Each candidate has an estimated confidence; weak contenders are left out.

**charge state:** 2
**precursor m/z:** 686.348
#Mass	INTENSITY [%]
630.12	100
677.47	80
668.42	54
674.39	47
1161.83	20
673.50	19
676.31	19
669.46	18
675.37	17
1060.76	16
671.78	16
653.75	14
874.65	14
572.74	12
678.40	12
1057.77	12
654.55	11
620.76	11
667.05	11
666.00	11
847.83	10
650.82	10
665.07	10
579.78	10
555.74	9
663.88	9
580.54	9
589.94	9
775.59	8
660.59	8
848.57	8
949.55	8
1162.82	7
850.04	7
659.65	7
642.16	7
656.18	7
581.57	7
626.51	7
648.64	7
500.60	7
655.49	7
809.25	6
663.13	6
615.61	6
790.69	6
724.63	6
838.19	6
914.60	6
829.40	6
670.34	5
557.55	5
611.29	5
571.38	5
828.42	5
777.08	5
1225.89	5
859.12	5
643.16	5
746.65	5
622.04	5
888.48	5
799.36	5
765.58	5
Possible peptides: {"IPTGEVW[Dioxidation]AGNPAK": 0.80}
Precursor neutral mass: 1370.681 Da
Fragment assignments:
- 557.55: y6
- 775.59: y7
- 874.65: y8
- 1060.76: y10
- 1161.83: y11
- 630.12: y12²⁺
- 1057.77: b10
- 1225.89: b12
- 677.47: parent-H2O²⁺
- 1162.82: y11 M+1

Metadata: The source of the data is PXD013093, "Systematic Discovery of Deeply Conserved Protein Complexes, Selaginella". Sample species: Selaginella moellendorffii. The sample was digested using trypsin. Instrument | Orbitrap Fusion Lumos. Fragments were measured at unit resolution, so match them within 0.5 m/z.